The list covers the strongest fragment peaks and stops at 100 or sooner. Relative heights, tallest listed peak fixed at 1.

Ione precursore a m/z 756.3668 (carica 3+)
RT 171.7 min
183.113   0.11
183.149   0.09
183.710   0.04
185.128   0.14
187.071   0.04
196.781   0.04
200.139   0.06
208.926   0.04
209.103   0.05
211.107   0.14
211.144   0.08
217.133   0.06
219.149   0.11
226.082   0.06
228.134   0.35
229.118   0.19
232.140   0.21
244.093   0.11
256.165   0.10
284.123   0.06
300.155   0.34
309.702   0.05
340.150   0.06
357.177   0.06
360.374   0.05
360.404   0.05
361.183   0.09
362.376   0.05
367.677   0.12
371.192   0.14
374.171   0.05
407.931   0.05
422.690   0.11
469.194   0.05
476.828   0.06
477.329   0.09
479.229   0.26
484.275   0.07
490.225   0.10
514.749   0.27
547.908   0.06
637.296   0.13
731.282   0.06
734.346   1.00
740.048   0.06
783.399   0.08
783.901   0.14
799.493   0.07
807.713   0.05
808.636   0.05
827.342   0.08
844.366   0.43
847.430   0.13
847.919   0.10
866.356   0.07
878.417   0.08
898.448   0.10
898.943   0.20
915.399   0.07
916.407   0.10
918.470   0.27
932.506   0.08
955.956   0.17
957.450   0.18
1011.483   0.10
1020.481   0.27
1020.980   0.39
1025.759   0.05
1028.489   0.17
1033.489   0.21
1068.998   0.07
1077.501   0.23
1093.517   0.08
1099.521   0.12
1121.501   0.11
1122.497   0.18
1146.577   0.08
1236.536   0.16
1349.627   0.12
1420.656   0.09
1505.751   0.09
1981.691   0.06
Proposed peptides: no reliable match
Measured neutral mass: 2266.079 Da

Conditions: Sample source (organism): Chlorobaculum tepidum TLS. The digest was prepared with trypsin. Fragmentation used: HCD.